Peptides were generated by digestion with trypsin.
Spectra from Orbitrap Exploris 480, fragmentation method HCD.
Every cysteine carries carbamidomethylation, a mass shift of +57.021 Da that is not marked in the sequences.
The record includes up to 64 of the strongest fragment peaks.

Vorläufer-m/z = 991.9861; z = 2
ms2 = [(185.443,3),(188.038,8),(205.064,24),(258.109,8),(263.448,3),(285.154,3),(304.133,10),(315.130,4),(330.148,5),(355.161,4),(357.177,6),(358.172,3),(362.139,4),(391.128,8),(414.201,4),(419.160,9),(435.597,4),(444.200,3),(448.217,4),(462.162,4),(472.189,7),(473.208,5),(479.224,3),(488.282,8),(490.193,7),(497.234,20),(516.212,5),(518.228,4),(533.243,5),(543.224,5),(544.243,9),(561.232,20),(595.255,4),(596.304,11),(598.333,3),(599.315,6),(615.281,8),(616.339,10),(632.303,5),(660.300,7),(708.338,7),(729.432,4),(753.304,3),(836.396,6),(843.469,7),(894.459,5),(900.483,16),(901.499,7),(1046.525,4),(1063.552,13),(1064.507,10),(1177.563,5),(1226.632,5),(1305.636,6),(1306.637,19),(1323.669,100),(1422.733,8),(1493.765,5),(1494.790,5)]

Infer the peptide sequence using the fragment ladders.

From precursor m/z 991.9861 and charge 2+, the neutral mass comes to 1981.958 Da.

y series, reading in from the C-terminus, initial value water plus a proton (19.018):
y ion 488.282: +469.264 = an open gap
y ion 616.339: +128.057 = Q
y ion 729.432: +113.093 = L/I
y ion 843.469: +114.037 = maybe N, or G + G
y ion 900.483: +57.014 = G
y ion 1063.552: +163.069 = Y
y ion 1226.632: +163.080 = Y
y ion 1323.669: +97.037 = P
y ion 1422.733: +99.064 = V
y ion 1493.765: +71.032 = A
Gap between the last y ion and the whole peptide (MH+): 489.20 = an open gap

Here is the b series, read from the N-terminus and starting from a proton (1.007):
b2 205.064: +204.057 = possibly G + M(+15.99)
b3 304.133: +99.069 = V
b4 419.160: +115.027 = D
b5 490.193: +71.033 = A
b6 561.232: +71.039 = A
b7 660.300: +99.068 = V

Partial sequence: <gap 204.057>VDAAVPYYG<gap 114.037>LQ<gap 469.264>. L stands for leucine or isoleucine, which have the same mass.

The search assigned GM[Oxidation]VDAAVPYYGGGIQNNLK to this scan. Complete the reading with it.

204.057: GM[Oxidation], 204.057 by calculation
114.037: GG, 114.043 by calculation
469.264: NNLK, 469.265 by calculation
The peptide's calculated mass is 1981.957 Da.

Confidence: 0.99
Assigned peaks: y4 (488.282); y5 (616.339); y6 (729.432); y8 (843.469); y9 (900.483); y10 (1063.552); y11 (1226.632); y12 (1323.669); y13 (1422.733); y14 (1493.765); b2 (205.064); b3 (304.133); b4 (419.160); b5 (490.193); b6 (561.232); b7 (660.300); y5-NH3 (599.315); y10-NH3 (1046.525); y12-NH3 (1306.637); b4-CH4SO (355.161); b5-H2O (472.189); b6-CH4SO (497.234); b6-H2O (543.224); b7-CH4SO (596.304); a7 (632.303); internal-DAA (258.109); internal-GGGI (285.154); internal-VDAA (357.177); internal-M[Oxidation]VD (362.139)